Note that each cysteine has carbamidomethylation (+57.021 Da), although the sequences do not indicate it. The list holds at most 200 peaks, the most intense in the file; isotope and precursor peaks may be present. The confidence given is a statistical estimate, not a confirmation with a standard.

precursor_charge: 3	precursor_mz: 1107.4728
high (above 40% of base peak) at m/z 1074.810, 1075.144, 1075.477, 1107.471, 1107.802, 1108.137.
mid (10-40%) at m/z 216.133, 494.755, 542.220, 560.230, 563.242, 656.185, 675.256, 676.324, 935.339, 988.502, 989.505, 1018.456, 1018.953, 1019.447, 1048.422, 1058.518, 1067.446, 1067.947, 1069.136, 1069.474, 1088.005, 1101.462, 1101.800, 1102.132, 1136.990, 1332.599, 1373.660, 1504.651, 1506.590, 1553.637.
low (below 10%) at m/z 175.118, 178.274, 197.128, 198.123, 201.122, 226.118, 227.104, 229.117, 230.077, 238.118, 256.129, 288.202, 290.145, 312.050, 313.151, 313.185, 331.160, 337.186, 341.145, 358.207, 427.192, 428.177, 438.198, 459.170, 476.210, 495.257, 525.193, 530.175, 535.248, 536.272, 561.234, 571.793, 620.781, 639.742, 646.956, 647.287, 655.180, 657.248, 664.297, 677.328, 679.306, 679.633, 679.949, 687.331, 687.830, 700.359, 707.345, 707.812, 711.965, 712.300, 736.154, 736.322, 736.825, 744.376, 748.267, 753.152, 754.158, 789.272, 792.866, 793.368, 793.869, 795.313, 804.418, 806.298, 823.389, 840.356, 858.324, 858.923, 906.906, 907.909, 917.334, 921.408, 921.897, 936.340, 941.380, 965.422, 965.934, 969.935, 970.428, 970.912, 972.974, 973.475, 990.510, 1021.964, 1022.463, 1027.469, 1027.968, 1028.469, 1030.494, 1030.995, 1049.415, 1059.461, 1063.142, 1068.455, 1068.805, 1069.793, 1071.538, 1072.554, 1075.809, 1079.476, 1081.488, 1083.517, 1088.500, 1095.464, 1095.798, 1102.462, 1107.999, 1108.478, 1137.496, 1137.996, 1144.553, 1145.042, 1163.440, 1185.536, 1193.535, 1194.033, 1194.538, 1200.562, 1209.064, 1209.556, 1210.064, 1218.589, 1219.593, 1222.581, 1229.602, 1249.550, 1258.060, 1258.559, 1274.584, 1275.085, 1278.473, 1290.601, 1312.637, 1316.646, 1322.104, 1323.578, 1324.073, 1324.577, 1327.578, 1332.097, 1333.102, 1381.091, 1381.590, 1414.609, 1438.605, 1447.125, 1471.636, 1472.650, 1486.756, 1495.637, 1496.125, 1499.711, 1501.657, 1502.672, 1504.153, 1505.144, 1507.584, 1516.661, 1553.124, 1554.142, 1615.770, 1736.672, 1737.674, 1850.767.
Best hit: SKDNDDMEIDDLDTELGSSAT[Phospho]PSKLSGEDR
How sure: 99%
Formula: C129H211N36O62PS; Calculated mass: 3319.3923 Da; Precursor error: +1.3 ppm; Neutral mass: 3319.397 Da
Explained peaks: y1 at 175.118, b2-18 at 198.123, int. LS at 201.122, b2 at 216.133, int. ID at 229.117, int. DN at 230.077, y2 at 290.145, b3-18 at 313.151, int. PSK at 313.185, b3 at 331.160, b4-18 at 427.192, b4-17 at 428.177, int. DDLD at 459.170, y4 at 476.210, y9^2 at 494.755, y9^2 iso1 at 495.257, y10-98^2 at 536.272, b5-18 at 542.220, b5 at 560.230, b5 iso1 at 561.234, y5 at 563.242, y11-98^2 at 571.793, y11^2 at 620.781, b11^2 at 639.742, b6-18 at 657.248, y12^2 at 664.297, b6 at 675.256, y6 at 676.324, y6 iso1 at 677.328, y14-98^2 at 687.331, y14-98^2 iso1 at 687.830, y13^2 at 707.812, y14^2 at 736.322, y14^2 iso1 at 736.825, b7-17 at 789.272, y15^2 at 792.866, y15^2 iso1 at 793.368, y15^2 iso2 at 793.869, b14-18^2 at 795.313, y7 at 804.418, b7 at 806.298, y17-98^2 at 858.923, y17^2 at 907.909, b8-18 at 917.334, b8 at 935.339, b8 iso1 at 936.340, y18^2 at 965.422, y18^2 iso1 at 965.934, y19-98^2 at 972.974, y19-98^2 iso1 at 973.475, y9 at 988.502, y9 iso1 at 989.505, y9 iso2 at 990.510, y19^2 at 1021.964, y19^2 iso1 at 1022.463, y20-98^2 at 1030.494, y20-98^2 iso1 at 1030.995, b9 at 1048.422, b9 iso1 at 1049.415, b20-18^2 at 1067.446, b20-18^2 iso1 at 1067.947, b20-18^2 iso2 at 1068.455, y10-98 at 1071.538, y10-98 iso1 at 1072.554, p-98^3 at 1074.810, p-98^3 iso1 at 1075.144, p-98^3 iso2 at 1075.477, p-98^3 iso3 at 1075.809, y20^2 at 1079.476, y21-98^2 at 1088.005, y21-98^2 iso1 at 1088.500, p-18^3 at 1101.462, p-18^3 iso1 at 1101.800, p-18^3 iso2 at 1102.132, p-18^3 iso3 at 1102.462, p^3 at 1107.471, p^3 iso1 at 1107.802, p^3 iso2 at 1108.137, p^3 iso3 at 1108.478, y21^2 at 1136.990, y21^2 iso1 at 1137.496, y21^2 iso2 at 1137.996, y22-98^2 at 1144.553, y22-98^2 iso1 at 1145.042, b10 at 1163.440, y22^2 at 1193.535, y22^2 iso1 at 1194.033, y22^2 iso2 at 1194.538, y23-98^2 at 1209.064, y23-98^2 iso1 at 1209.556, y23-98^2 iso2 at 1210.064, y12-98 at 1229.602, y23-17^2 at 1249.550, y23^2 at 1258.060, y23^2 iso1 at 1258.559, y24-98^2 at 1274.584, y24-98^2 iso1 at 1275.085, b11 at 1278.473, y13-98 at 1316.646, y24^2 at 1323.578, y24^2 iso1 at 1324.073, y24^2 iso2 at 1324.577, y12 at 1327.578, y25-98^2 at 1332.097, y25-98^2 iso1 at 1332.599, y25-98^2 iso2 at 1333.102, y14-98 at 1373.660, y25^2 at 1381.091, y25^2 iso1 at 1381.590, y13 at 1414.609, y26^2 at 1438.605, y14 at 1471.636, y14 iso1 at 1472.650, y15-98 at 1486.756, y28-98^2 at 1504.153, y28-98^2 iso1 at 1504.651, y28-98^2 iso2 at 1505.144, b13 at 1506.590, b13 iso1 at 1507.584, y28^2 at 1553.124, y28^2 iso1 at 1553.637, y28^2 iso2 at 1554.142, b15 at 1736.672, b15 iso1 at 1737.674

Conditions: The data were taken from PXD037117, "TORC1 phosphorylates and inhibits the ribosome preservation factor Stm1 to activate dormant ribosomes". The study's record names Saccharomyces cerevisiae and Homo sapiens. Experimental condition: extract: phosphopeptides (Fe(III)-IMAC enrichment). MS instrument: Orbitrap Fusion Lumos.